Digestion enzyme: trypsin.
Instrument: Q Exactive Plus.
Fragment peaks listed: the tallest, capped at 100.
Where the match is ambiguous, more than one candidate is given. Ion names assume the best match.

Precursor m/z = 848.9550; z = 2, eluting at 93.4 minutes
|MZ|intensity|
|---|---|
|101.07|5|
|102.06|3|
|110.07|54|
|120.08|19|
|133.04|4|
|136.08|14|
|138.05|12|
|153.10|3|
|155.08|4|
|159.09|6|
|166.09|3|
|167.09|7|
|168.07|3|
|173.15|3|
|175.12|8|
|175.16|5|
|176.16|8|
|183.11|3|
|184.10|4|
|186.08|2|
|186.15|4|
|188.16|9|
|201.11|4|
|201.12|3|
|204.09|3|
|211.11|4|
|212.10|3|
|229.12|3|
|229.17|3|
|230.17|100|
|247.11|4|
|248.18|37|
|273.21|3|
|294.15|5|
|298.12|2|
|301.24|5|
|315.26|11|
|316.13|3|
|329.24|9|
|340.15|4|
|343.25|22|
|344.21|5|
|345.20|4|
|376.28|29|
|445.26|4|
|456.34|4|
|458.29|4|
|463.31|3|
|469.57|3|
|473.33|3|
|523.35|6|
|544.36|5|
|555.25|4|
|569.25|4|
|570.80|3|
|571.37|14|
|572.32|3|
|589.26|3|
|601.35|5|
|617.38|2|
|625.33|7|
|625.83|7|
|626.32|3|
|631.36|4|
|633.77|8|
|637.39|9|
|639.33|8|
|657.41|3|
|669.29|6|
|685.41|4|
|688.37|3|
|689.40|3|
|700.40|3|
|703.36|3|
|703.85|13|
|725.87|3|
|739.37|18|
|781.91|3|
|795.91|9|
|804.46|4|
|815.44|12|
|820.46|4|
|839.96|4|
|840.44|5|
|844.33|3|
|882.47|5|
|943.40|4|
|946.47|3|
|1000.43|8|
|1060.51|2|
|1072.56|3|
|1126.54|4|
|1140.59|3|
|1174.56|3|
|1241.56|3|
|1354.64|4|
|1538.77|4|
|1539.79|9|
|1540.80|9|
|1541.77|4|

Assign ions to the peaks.
376.28 = y1 | 523.35 = y2 | 637.39 = y3 | 882.47 = y5 | 1126.54 = y7 | 1241.56 = y8 | 1354.64 = y9 | 343.25 = b1 | 456.34 = b2 | 571.37 = b3 | 700.40 = b4 | 815.44 = b5 | 946.47 = b6 | 1060.51 = b7 | 1174.56 = b8 | 315.26 = a1 | 839.96 = precursor-H2O++ | 840.44 = precursor-NH3++ | 102.06 = imm(E) | 120.08 = imm(F) | 230.17 = whole tag

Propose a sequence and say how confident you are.
- (+229.16)-LLDEDMNNFK(+229.16): 0.99

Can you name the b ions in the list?
b1, b2, b3, b4, b5, b6, b7 and b8.